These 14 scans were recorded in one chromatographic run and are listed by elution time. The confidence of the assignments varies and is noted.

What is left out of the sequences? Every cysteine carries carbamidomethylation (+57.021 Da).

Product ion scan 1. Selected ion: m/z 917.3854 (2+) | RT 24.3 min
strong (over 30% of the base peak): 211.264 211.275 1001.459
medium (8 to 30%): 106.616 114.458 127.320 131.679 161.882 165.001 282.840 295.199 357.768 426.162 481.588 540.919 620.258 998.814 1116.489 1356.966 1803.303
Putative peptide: QCSDNIDPNAVGNCNR
ID confidence: possible, 60%
Could also be: something unlisted [possible, 40%]
Identified fragments: 620.258 [y5], 1001.459 [y9], 1116.489 [y10]

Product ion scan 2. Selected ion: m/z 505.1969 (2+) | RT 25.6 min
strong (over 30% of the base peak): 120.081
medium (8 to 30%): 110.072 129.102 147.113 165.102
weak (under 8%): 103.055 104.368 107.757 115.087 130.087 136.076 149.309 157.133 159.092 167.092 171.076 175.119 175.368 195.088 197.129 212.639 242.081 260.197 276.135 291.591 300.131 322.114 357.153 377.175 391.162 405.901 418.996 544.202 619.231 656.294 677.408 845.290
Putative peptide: FQDMMGHGS
ID confidence: possible, 60%
Could also be: something unlisted [possible, 40%]
Identified fragments: 110.072 [imm(H)], 120.081 [imm(F)], 167.092 [int. GH-CO], 195.088 [int. GH], 276.135 [b2], 300.131 [y3], 357.153 [y4], 391.162 [b3], 619.231 [y6], 845.290 [y8-NH3]

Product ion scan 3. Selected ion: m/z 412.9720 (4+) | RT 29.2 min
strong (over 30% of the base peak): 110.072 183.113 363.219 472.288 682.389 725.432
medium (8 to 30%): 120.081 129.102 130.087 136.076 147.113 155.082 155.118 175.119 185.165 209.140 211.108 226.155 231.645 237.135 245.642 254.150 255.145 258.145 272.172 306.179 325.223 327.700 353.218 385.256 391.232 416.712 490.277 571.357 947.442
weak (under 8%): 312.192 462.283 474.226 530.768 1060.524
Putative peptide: PGVVHVIDVDRGEEK
ID confidence: confident, 99%
Could also be: none
Identified fragments: 110.072 [imm(H)], 129.102 [y1-H2O], 130.087 [y1-NH3], 147.113 [y1], 155.082 [b2], 226.155 [a3], 245.642 [b5++], 254.150 [b3], 258.145 [y2-H2O], 325.223 [a4], 353.218 [b4], 416.712 [y7++], 462.283 [a5], 474.226 [y8++], 490.277 [b5], 530.768 [y9++], 947.442 [y8], 1060.524 [y9]

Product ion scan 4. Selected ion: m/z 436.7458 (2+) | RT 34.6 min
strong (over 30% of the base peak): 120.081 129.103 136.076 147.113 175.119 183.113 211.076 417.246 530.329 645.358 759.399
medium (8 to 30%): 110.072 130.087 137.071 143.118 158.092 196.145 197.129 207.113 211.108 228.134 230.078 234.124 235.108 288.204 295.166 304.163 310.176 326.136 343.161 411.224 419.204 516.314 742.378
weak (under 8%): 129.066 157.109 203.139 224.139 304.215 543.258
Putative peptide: LNDLIQ[Deamidated]R
ID confidence: confident, 99%
Could also be: none
Identified fragments: 157.109 [y1-H2O], 158.092 [y1-NH3], 175.119 [y1], 211.108 [b2-NH3], 228.134 [b2], 230.078 [int. ND], 304.163 [y2], 326.136 [b3-NH3], 343.161 [b3], 417.246 [y3], 530.329 [y4], 645.358 [y5], 742.378 [y6-NH3], 759.399 [y6]

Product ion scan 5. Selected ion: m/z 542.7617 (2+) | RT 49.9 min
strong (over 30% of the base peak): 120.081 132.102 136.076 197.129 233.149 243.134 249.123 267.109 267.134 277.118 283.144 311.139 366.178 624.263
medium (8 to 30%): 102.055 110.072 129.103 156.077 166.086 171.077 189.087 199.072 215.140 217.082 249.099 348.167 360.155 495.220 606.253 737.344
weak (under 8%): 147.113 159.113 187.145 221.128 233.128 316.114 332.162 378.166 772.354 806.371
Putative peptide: EHVEEISEL
ID confidence: confident, 99%
Could also be: none
Identified fragments: 102.055 [a1], 110.072 [imm(H)], 132.102 [y1], 243.134 [y2-H2O], 249.099 [b2-H2O], 267.109 [b2], 348.167 [b3-H2O], 366.178 [b3], 495.220 [b4], 606.253 [b5-H2O], 624.263 [b5], 737.344 [b6], 806.371 [b7-H2O]

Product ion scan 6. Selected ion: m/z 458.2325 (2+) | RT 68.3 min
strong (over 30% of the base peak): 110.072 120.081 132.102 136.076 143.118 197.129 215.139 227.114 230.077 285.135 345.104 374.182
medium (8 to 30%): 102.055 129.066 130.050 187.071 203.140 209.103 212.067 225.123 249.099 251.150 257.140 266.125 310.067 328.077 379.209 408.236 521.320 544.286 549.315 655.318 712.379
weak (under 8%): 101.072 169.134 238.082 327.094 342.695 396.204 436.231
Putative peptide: EIEGIFHA
ID confidence: likely, 70%
Could also be: something unlisted [unlikely, 30%]
Identified fragments: 102.055 [a1], 110.072 [imm(H)], 120.081 [imm(F)], 209.103 [y2-H2O], 215.139 [a2], 225.123 [b2-H2O], 227.114 [y2], 374.182 [y3], 544.286 [y5], 655.318 [y6-H2O]

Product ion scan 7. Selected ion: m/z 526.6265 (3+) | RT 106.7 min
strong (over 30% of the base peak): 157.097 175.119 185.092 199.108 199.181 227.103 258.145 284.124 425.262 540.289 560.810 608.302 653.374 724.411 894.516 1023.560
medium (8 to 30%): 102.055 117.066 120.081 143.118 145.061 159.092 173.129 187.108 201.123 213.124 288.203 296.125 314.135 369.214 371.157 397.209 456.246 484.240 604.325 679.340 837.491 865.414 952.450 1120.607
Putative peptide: SGLISPEGLAIDHIR
ID confidence: confident, 99%
Could also be: none
Identified fragments: 102.055 [imm(E)], 117.066 [a2], 145.061 [b2], 157.097 [int. SP-CO], 173.129 [int. IS-CO], 175.119 [y1], 185.092 [int. SP], 199.108 [int. PE-CO], 201.123 [int. IS], 227.103 [int. PE], 258.145 [b3], 284.124 [int. PEG], 288.203 [y2], 296.125 [int. SPE-H2O], 314.135 [int. SPE], 371.157 [int. SPEG], 397.209 [int. PEGL], 425.262 [y3], 540.289 [y4], 560.810 [y10++], 604.325 [y11++], 653.374 [y5], 724.411 [y6], 837.491 [y7], 894.516 [y8], 1023.560 [y9], 1120.607 [y10]

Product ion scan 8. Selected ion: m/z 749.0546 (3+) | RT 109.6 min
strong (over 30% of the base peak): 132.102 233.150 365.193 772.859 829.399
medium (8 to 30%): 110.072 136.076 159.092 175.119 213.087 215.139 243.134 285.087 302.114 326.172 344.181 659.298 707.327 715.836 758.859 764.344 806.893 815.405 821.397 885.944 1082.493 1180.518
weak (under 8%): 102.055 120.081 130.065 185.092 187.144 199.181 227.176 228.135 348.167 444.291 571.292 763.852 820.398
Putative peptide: LNHPVTHVDQSSDNIIIETL
ID confidence: probable, 90%
Could also be: none
Identified fragments: 102.055 [imm(E)], 110.072 [imm(H)], 132.102 [y1], 199.181 [int. II-CO], 215.139 [y2-H2O], 227.176 [int. II], 228.135 [b2], 233.150 [y2], 243.134 [int. IE], 344.181 [y3-H2O], 348.167 [b3-NH3], 365.193 [b3], 571.292 [b10++], 707.327 [b13-NH3++], 715.836 [b13++], 763.852 [b14-H2O++], 764.344 [b14-NH3++], 772.859 [b14++], 820.398 [b15-H2O++], 829.399 [b15++], 885.944 [b16++]

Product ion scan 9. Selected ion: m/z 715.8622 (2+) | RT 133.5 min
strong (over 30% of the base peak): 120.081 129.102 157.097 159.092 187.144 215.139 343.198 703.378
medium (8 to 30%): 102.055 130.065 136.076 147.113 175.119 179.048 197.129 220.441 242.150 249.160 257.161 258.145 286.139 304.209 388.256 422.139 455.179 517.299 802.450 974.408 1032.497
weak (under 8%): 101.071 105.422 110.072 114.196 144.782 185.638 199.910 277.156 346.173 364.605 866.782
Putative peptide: GVELDDVWELQK
ID confidence: confident, 99%
Could also be: none
Identified fragments: 101.071 [imm(Q)], 102.055 [imm(E)], 129.102 [a2], 147.113 [y1], 157.097 [b2], 159.092 [imm(W)], 242.150 [int. LQ], 257.161 [y2-H2O], 258.145 [a3], 286.139 [b3], 388.256 [y3], 517.299 [y4], 703.378 [y5], 802.450 [y6], 1032.497 [y8]

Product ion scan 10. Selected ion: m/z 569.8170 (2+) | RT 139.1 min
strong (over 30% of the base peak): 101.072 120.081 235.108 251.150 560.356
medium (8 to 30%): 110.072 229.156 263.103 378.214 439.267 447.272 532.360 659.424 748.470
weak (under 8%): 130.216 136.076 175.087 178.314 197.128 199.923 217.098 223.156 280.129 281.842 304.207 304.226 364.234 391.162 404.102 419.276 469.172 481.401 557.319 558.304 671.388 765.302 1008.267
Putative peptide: DFQPVLHLVA
ID confidence: possible, 40%
Could also be: something unlisted [possible, 60%]
Identified fragments: 101.072 [imm(Q)], 110.072 [imm(H)], 120.081 [imm(F)], 197.128 [int. PV], 223.156 [int. LH-CO], 235.108 [a2], 251.150 [int. LH], 263.103 [b2], 364.234 [int. LHL], 391.162 [b3], 439.267 [y4], 447.272 [int. PVLH], 560.356 [int. PVLHL], 659.424 [int. PVLHLV], 748.470 [y7]

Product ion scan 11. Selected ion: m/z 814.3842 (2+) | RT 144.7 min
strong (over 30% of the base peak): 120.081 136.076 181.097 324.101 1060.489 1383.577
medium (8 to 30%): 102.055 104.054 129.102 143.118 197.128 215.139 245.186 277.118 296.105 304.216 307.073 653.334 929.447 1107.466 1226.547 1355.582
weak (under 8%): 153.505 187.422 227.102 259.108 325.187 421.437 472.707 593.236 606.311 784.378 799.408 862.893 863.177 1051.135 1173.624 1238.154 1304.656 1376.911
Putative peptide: YCMGDRPVQFEIL
ID confidence: likely, 75%
Could also be: something unlisted [unlikely, 25%]
Identified fragments: 102.055 [imm(E)], 104.054 [imm(M)], 120.081 [imm(F)], 136.076 [imm(Y)], 197.128 [int. PV], 245.186 [y2], 259.108 [int. FE-H2O], 277.118 [int. FE], 296.105 [a2], 324.101 [b2], 325.187 [int. PVQ], 1107.466 [b9], 1173.624 [y10], 1304.656 [y11], 1355.582 [a11], 1383.577 [b11]

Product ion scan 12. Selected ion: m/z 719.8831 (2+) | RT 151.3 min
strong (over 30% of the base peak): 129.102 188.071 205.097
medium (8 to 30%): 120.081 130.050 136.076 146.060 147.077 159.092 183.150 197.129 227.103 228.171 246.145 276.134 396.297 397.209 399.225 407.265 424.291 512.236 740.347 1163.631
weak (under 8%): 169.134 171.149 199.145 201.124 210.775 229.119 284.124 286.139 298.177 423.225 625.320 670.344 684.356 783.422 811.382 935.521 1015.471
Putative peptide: KVPVPEGLDLDAW
ID confidence: probable, 90%
Could also be: none
Identified fragments: 159.092 [imm(W)], 205.097 [y1], 228.171 [b2], 276.134 [y2], 284.124 [int. PEG], 286.139 [int. GLD], 396.297 [a4], 397.209 [int. PEGL], 399.225 [int. GLDL], 407.265 [b4-NH3], 423.225 [int. PVPE], 424.291 [b4], 512.236 [int. PEGLD], 625.320 [int. PEGLDL], 935.521 [b9], 1015.471 [y9], 1163.631 [b11]

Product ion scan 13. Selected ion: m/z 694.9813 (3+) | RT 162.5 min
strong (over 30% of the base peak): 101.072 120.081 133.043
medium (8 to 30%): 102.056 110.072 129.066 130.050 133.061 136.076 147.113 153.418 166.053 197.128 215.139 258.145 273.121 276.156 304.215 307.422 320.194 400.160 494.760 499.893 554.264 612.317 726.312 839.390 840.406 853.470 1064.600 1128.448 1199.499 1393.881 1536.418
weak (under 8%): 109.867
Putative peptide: GSQLFDHVAECLGDFMEK
ID confidence: probable, 90%
Could also be: none
Identified fragments: 101.072 [imm(Q)], 102.056 [imm(E)], 110.072 [imm(H)], 120.081 [imm(F)], 133.043 [imm(C(cam))], 147.113 [y1], 258.145 [y2-H2O], 273.121 [b3], 276.156 [y2], 400.160 [int. FDH], 554.264 [y4], 726.312 [y6], 839.390 [y7], 1128.448 [y9], 1199.499 [y10]

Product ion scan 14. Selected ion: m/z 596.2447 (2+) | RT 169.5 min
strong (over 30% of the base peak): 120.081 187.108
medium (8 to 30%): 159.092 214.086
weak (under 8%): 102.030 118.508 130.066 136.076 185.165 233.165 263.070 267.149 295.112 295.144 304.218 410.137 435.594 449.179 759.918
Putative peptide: FM[Oxidation]DFDWFPA
ID confidence: unlikely, 30%
Could also be: something unlisted [likely, 70%]
Identified fragments: 120.081 [imm(F)], 159.092 [imm(W)], 187.108 [y2], 263.070 [int. M[Oxidation]D], 295.112 [b2], 410.137 [b3], 449.179 [int. FDW]

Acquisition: Source species: Homo sapiens. The sample: material: brain microvessels; extract: tryptic peptides (FASP). The proteins were cleaved with trypsin. Spectra were recorded on Q Exactive HF using HCD fragmentation.